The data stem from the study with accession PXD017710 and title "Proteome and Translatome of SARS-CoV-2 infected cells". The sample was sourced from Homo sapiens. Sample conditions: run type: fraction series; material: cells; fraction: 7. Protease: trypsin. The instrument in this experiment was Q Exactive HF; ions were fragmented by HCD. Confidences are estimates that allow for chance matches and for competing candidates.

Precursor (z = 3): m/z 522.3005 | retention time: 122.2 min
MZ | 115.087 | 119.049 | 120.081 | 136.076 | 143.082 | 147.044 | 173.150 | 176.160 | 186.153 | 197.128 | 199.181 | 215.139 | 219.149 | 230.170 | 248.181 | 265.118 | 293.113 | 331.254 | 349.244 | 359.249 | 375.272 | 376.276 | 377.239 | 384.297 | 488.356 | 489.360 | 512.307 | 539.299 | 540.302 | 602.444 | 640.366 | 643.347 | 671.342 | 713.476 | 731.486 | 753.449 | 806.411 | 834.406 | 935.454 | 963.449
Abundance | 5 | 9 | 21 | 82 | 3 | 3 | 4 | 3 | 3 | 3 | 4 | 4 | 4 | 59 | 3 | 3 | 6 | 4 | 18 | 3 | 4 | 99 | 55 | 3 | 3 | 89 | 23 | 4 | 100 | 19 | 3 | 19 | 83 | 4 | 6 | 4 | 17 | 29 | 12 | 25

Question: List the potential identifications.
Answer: [+229.1629]-FYMYEILK[+229.1629]
Confidence: 85%
Runners-up: [+229.1629]-FYMYELLK[+229.1629] - 15%
Mass alone cannot separate the I and L versions.

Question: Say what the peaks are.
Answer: 540.302: b2, 376.276: y1, 489.360: y2, 671.342: b3, 136.076: Y immonium, 230.170: intact tag, 377.239: b1, 834.406: b4, 963.449: b5, 512.307: a2, 120.081: F immonium, 643.347: a3, 602.444: y3, 349.244: a1, 806.411: a4, 935.454: a5, 293.113: internal YE, 731.486: y4, 713.476: y4-H2O, 265.118: internal YE-CO, 359.249: y1-NH3